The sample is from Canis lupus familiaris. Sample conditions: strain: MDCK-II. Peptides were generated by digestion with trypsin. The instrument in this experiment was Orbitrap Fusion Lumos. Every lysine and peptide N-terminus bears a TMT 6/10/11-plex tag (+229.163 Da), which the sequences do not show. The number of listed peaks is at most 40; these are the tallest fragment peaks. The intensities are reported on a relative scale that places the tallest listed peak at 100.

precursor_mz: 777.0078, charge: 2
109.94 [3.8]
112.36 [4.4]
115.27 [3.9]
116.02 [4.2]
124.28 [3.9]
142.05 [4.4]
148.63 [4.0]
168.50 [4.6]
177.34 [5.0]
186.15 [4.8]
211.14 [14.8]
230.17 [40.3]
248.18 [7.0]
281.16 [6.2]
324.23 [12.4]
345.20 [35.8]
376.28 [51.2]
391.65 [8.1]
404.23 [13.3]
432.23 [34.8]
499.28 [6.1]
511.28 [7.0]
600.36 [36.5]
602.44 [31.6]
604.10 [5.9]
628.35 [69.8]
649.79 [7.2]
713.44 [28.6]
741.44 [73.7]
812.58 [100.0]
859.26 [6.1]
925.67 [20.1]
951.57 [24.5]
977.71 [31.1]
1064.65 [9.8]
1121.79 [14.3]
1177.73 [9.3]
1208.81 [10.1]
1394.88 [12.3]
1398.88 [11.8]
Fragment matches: 812.58 y5, 741.44 b5, 628.35 b4, 376.28 y1, 230.17 whole tag, 600.36 a4, 345.20 b1, 432.23 b2, 602.44 y3, 713.44 a5, 951.57 b7, 925.67 y6, 211.14 internal LP, 1121.79 y8, 404.23 a2, 324.23 internal LPI, 1208.81 y9, 1064.65 b8, 1177.73 b9, 511.28 b3-H2O
Peptide: DSPVLPIIIK, 0.99
Chemical formula: C68[13C]8H131N13[15N]2O18; Theoretical neutral mass: 1552.0006 Da; Intensity explained: 81%; Bonds covered: 7 of 9; Measured neutral mass: 1552.001 Da